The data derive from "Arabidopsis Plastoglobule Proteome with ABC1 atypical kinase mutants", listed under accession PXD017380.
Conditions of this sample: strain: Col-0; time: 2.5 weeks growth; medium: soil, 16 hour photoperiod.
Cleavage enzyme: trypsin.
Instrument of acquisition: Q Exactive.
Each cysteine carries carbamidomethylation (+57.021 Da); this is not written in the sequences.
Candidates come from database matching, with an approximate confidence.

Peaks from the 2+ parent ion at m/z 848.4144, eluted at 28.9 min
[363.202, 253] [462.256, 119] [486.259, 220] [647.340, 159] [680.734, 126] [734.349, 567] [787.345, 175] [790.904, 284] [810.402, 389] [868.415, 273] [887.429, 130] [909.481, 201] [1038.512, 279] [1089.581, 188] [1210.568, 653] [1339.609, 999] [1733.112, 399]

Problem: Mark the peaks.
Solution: 1339.609: y12, 1210.568: y11, 734.349: y13++, 810.402: y7, 790.904: y14++, 1038.512: y9, 868.415: b8-H2O, 486.259: b4, 909.481: y8, 787.345: b7, 647.340: y6, 462.256: y4

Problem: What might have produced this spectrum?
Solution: DLKEGDEVYANVSEK
Confidence: 99%